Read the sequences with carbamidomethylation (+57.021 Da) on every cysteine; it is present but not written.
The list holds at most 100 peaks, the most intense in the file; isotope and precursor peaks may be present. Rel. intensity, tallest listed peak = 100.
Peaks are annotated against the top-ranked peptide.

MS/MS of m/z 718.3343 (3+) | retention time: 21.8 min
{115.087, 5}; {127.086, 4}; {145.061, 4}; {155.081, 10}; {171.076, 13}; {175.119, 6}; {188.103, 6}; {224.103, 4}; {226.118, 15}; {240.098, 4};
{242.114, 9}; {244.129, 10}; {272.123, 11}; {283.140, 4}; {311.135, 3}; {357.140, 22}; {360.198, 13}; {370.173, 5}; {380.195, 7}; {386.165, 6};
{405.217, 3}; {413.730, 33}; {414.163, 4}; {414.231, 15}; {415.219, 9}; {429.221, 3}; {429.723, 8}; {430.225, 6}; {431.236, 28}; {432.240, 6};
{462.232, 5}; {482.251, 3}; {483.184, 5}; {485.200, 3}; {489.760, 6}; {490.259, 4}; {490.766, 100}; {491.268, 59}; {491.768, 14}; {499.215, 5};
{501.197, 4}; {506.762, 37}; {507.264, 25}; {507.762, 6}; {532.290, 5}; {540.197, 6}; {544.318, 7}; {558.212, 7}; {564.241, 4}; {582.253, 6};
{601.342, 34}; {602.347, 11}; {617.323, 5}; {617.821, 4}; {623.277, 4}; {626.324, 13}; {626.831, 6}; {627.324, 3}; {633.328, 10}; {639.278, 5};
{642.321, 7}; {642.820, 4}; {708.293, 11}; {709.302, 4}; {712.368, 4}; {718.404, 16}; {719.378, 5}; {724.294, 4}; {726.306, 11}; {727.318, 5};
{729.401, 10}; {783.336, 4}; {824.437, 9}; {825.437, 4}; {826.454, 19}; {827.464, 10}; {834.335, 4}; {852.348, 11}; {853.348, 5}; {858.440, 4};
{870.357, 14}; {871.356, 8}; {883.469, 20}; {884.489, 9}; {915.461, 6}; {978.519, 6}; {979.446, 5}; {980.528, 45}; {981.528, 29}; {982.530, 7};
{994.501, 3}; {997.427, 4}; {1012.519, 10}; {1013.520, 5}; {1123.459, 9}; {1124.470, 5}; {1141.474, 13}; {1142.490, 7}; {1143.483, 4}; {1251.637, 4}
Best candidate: no reliable match
Measured neutral mass: 2151.981 Da

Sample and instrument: The specimen is from Rattus norvegicus. Sample conditions: material: decellularized polycaprolactone fiber reinforced biotube. enzyme=trypsin. The instrument in this experiment was Orbitrap Fusion; ions were fragmented by HCD.